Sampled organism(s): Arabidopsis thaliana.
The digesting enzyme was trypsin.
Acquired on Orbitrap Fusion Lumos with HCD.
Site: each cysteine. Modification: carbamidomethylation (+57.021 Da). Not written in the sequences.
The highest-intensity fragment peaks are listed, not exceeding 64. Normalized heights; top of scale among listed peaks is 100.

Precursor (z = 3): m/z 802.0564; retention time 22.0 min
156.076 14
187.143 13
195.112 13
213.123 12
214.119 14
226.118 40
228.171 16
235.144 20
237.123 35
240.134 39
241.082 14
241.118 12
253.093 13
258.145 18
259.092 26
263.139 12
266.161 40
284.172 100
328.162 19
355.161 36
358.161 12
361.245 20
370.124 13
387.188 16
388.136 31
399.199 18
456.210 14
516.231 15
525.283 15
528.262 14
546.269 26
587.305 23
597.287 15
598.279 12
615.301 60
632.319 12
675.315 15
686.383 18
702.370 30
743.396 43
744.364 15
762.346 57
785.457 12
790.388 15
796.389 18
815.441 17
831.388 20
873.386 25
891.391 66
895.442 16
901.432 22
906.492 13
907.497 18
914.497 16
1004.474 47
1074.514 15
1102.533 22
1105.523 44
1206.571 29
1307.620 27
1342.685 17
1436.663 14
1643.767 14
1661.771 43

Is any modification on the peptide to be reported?
The answer is no.

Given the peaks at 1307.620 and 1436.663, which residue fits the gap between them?
Peak-to-peak difference 129.043; matches glutamate (E), residue mass 129.043.

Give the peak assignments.
284.172: y2 +HK, 399.199: y3 +D, 546.269: y4 +F, 675.315: y5 +E, 762.346: y6 +S, 891.391: y7 +E, 1004.474: y8 +L, 1105.523: y9 +T, 1206.571: y10 +T, 1307.620: y11 +T, 1436.663: y12 +E, 1661.771: y14 +PQ, 831.388: y14++, 895.442: y15++ +K, 258.145: b2 +KE, 387.188: b3 +E, 516.231: b4 +E, 615.301: b5 +V, 743.396: b6 +K, 266.161: y2-H2O, 528.262: y4-H2O, 873.386: y7-H2O, 1643.767: y14-H2O, 240.134: b2-H2O, 241.118: b2-NH3, 597.287: b5-H2O, 598.279: b5-NH3, 587.305: a5, 796.389: parent-NH3+++, 226.118: int PQ, 228.171: int VK, 241.082: int EE-H2O, 253.093: int DH, 259.092: int EE, 355.161: int PQE, 358.161: int EEV, 370.124: int EEE-H2O, 388.136: int EEE, 456.210: int PQET

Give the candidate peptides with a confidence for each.
1. KEEEVKPQETTTLESEFDHK: 0.99

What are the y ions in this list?
y2, y3, y4, y5, y6, y7, y8, y9, y10, y11, y12, y14 and y15.

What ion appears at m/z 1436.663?
The ion y12 accounts for m/z 1436.663: the last 12 residues (ETTTLESEFDHK), charge 1+.

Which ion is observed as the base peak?
The m/z 284.172 peak is y2, meaning the last 2 residues (HK), charge 1+.